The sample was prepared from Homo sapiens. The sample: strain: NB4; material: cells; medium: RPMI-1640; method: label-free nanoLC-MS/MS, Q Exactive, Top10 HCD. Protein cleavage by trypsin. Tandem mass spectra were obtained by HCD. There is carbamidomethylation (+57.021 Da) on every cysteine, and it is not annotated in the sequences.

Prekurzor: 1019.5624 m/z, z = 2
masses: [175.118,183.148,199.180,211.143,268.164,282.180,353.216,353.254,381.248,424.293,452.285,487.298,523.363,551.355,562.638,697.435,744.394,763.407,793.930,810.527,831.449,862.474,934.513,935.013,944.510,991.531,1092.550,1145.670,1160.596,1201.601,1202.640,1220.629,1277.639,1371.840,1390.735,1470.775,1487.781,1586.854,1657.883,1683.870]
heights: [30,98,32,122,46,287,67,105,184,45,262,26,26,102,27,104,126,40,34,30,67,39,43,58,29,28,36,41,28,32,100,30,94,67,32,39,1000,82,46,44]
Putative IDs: {"AVPLAVPLGQTEVFQ(deam)ALQR": "probable, 85%"}
Mods: deamidation on Q15
Theoretical neutral mass: 2037.1259 Da
Precursor error: -7.7 ppm
Intensity explained: 79%
Bonds covered: 12 of 18
From protein: THO complex subunit 6 (THOC6, Q86W42)
Residues: 4-22
Organism: Homo sapiens
Order not shown by the fragments: A1-V2, Q10-E12, F14-Q15, A16-Q18
Fragment assignments:
175.118  y1
487.298  y4
763.407  y6
862.474  y7
1220.629  y10
1277.639  y11
1390.735  y12
1487.781  y13
744.394  y13(2+)
1586.854  y14
793.930  y14(2+)
1657.883  y15
934.513  y17(2+)
268.164  b3
381.248  b4
452.285  b5
551.355  b6
353.254  a4
424.293  a5
523.363  a6
183.148  internal PL-28
211.143  internal PL
282.180  internal PLA
935.013  y17(2+) 13C